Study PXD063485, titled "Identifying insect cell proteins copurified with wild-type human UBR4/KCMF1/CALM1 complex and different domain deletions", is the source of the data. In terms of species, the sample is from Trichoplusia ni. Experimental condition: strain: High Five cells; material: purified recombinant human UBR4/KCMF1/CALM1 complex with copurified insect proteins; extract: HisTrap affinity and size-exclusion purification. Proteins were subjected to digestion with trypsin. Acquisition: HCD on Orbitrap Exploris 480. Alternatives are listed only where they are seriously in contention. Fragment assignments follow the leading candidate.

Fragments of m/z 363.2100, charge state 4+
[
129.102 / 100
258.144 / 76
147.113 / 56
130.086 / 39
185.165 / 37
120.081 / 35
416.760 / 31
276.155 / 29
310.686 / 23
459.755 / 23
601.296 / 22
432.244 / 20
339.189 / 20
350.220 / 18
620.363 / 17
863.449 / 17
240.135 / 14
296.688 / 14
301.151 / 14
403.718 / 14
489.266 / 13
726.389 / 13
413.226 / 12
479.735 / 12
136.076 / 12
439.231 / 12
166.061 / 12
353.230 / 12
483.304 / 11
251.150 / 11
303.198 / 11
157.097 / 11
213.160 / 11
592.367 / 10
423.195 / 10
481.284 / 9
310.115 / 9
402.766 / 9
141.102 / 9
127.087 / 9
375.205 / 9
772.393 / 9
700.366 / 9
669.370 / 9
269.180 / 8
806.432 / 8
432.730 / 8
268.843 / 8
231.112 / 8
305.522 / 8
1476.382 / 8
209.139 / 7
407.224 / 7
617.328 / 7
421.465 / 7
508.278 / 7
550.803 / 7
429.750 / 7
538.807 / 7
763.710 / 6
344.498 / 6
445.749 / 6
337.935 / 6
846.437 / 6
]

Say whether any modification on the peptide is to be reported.
None to report.

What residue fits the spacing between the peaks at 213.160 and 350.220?
The match is histidine (H): gap 137.060, residue mass 137.059.

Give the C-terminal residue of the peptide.
Lysine (K)

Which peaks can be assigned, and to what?
y1-H2O = 129.102 | y2-H2O = 258.144 | y1 = 147.113 | y1-NH3 = 130.086 | a2 = 185.165 | b7^2+ = 416.760 | y2 = 276.155 | y4 = 432.244 | b3 = 350.220 | y5 = 489.266 | y11^3+ = 413.226 | VRVQ internal = 483.304 | b5^2+ = 303.198 | b2 = 213.160 | b8^2+ = 481.284 | y10^2+ = 550.803

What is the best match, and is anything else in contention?
1) VIHVRVQEGGVEK (0.99)

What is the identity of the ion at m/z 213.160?
It is b2 at m/z 213.160: the first 2 residues (VI), charge 1+.

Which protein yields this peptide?
Tuberin (LOC113508080, A0A7E5X383), residues 60 to 72.

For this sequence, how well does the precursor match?
Theoretical m/z = 363.2098, thus error = +0.6 ppm.

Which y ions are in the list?
y1, y2, y4, y5, y10 and y11.